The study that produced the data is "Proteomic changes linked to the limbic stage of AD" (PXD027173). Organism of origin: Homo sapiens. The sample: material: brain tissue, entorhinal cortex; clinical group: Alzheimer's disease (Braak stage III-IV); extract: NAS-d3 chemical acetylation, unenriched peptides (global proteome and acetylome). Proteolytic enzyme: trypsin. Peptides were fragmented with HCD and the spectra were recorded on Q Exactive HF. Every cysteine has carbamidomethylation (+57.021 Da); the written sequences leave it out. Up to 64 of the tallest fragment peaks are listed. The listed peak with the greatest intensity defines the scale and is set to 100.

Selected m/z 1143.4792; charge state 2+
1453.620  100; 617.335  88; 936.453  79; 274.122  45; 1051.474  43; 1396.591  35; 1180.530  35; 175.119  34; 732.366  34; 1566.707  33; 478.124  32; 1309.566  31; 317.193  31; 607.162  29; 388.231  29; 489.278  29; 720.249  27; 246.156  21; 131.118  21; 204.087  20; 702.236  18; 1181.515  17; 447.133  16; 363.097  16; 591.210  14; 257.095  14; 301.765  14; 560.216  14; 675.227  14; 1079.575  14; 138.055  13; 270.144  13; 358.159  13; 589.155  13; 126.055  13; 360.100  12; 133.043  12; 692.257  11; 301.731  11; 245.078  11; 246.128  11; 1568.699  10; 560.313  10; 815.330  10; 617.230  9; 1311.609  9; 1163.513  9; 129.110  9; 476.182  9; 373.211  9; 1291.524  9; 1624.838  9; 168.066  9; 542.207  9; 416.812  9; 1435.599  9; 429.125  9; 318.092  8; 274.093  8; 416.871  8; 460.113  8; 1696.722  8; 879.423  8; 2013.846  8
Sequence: ICSDDELGSEEDGFDGATAAAR - firm
Mods: only the fixed ones; Formula: C91H140N26O41S; Mass error: +2.1 ppm; Cleavages seen: 19 of 21; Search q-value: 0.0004; From protein: Protein phosphatase 3 catalytic subunit alpha (PPP3CA, Q08209); Position in protein: 371-392; Protein's organism: Homo sapiens; Observed mass: 2284.944 Da; Stretches of unproven order: I1-C2, S3-D4
Annotated peaks:
133.043,C(cam) immonium
175.119,y1+
245.078,internal DE
246.128,a2+
246.156,y2+
274.122,b2+
317.193,y3+
318.092,internal SDD
358.159,internal DEL
363.097,internal CSD
388.231,y4+
447.133,internal SDDE
476.182,b4+
478.124,internal CSDD
489.278,y5+
560.313,y6+
591.210,b5+
617.335,y7+
692.257,a6+
702.236,b6-H2O+
720.249,b6+
732.366,y8+
815.330,b7-H2O+
879.423,y9+
936.453,y10+
1051.474,y11+
1180.530,y12+
1309.566,y13+
1396.591,y14+
1435.599,y15-H2O+
1453.620,y15+
1566.707,y16+